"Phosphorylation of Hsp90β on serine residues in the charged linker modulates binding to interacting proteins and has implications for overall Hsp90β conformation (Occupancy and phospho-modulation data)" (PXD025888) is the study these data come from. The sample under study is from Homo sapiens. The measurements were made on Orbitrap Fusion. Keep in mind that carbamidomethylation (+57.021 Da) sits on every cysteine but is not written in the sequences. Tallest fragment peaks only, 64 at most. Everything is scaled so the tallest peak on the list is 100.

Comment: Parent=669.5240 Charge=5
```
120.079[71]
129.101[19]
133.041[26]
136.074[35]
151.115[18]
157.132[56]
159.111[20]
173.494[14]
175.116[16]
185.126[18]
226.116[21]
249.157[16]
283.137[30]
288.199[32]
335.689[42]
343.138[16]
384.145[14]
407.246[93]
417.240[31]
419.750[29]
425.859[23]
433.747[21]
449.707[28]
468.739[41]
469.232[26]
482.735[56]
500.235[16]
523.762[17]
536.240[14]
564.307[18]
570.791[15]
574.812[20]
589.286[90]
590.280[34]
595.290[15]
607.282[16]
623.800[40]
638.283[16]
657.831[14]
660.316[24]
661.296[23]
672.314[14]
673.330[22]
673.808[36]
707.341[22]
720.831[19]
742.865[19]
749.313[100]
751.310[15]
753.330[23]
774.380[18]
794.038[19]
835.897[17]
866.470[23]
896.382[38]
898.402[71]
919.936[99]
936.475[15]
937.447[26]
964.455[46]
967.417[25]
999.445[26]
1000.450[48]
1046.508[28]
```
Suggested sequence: RLHPPS(ph)PVPQGVCPAHREPLAAFCGDELR
Posterior probability: 99%
Next best: none
Molecular formula: C142H224N45O43PS2
Theoretical neutral mass: 3342.5904 Da
Intensity explained: 57%
Precursor neutral mass: 3342.584 Da
Peak assignments:
- y(1), 175.116
- y(2), 288.199
- y(3), 417.240
- y(5), 589.286
- y(6), 749.313
- y(7), 896.382
- y(8), 967.417
- y(14)^2, 835.897
- y(16)^2, 919.936
- y(21)^3, 794.038
- b(3), 407.246
- b(8), 964.455
- b(8)^2, 482.735
- b(10)^2, 595.290
- b(11)^2, 623.800
- b(12)^2, 673.330
- b(6)-H3PO4^2, 335.689
- b(8)-H3PO4^2, 433.747
- b(11)-H3PO4^2, 574.812
- a(8), 936.475
- int(LA-CO), 157.132
- int(LA), 185.126
- int(PQ), 226.116
- int(PQG), 283.137
- int(PLAAFC), 660.316
- imm F, 120.079
- imm C(cam), 133.041
- y(5) iso1, 590.280